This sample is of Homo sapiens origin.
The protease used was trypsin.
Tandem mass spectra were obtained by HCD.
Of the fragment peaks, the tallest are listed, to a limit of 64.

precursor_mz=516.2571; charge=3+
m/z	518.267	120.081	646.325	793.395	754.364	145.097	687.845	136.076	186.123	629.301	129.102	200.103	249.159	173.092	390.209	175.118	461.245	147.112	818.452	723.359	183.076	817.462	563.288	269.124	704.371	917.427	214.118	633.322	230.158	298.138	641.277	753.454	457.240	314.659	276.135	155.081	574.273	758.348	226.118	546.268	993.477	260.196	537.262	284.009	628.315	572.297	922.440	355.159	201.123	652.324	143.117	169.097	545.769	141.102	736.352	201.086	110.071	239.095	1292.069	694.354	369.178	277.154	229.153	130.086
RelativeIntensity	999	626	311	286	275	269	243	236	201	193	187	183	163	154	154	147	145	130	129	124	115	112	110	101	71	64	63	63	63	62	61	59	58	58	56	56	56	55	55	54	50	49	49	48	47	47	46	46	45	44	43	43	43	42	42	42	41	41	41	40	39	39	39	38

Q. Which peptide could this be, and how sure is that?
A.
- AQSLGPAEFQGASQR, 99%

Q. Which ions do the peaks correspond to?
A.
m/z 175.118: y1
m/z 390.209: y3
m/z 461.245: y4
m/z 518.267: y5
m/z 646.325: y6
m/z 793.395: y7
m/z 922.440: y8
m/z 993.477: y9
m/z 545.769: y10(2+)
m/z 574.273: y11(2+)
m/z 200.103: b2
m/z 457.240: b5
m/z 628.315: y6-18
m/z 629.301: y6-17
m/z 314.659: y6-18(2+)
m/z 183.076: b2-17
m/z 269.124: b3-18
m/z 537.262: b6-17
m/z 141.102: int. PA-28
m/z 155.081: int. GP
m/z 169.097: int. PA
m/z 173.092: int. AE-28
m/z 201.086: int. AE
m/z 201.123: int. SL
m/z 226.118: int. GPA
m/z 276.135: int. FQ
m/z 298.138: int. PAE
m/z 355.159: int. GPAE
m/z 120.081: immonium F
m/z 546.268: y10(2+) 13C

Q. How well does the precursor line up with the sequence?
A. The error is -2.6 ppm relative to the theoretical m/z of 516.2585.

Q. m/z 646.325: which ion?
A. The peak at m/z 646.325 is y6: the last 6 residues (QGASQR), charge 1+.

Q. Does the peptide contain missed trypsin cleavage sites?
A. No.

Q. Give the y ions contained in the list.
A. y1, y3, y4, y5, y6, y7, y8, y9, y10 and y11.